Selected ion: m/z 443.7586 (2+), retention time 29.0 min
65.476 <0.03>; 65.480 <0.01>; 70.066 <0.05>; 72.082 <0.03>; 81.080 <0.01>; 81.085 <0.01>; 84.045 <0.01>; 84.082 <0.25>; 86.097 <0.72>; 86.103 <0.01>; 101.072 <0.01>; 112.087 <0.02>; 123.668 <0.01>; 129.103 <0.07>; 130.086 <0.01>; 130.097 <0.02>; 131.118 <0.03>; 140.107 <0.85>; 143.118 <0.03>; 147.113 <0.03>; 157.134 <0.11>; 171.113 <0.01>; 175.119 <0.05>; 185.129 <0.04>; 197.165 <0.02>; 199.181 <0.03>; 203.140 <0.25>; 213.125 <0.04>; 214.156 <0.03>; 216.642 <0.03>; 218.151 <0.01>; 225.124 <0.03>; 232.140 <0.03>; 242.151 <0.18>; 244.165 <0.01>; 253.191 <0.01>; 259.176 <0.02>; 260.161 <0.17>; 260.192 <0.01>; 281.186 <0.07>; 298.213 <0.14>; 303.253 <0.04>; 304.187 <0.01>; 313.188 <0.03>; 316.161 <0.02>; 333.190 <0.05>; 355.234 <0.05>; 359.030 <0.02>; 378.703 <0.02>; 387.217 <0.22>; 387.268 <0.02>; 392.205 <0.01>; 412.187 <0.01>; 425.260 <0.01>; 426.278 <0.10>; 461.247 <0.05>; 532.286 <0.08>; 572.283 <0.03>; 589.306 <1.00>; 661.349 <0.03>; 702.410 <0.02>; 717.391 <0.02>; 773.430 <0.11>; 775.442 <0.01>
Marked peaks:
y5	589.306
imm. L/I	86.097
y7(2+)	387.217
b3	298.213
LA-CO internal	157.134
y7	773.430
y4	461.247
y1	175.119
y3	333.190
LA internal	185.129
y5-NH3	572.283
a2	199.181
y2	232.140
LAQ internal	313.188
y3-NH3	316.161
imm. R-NH3	112.087
y7-NH3(2+)	378.703
imm. Q	101.072
imm. Q-NH3	84.045
Call: ILAQQTGR
Estimated probability: 0.99
Mods: none
Molecular formula: C37H67N13O12
Bonds covered: 6 of 7
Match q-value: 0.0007
Order not shown by the fragments: L2-A3

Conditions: The sample analysed here came from Homo sapiens. Conditions of this sample: strain: U2OS; material: cells (histone gel bands from total extract). Peptides were produced with trypsin as the protease. Acquisition: HCD on Q Exactive HF.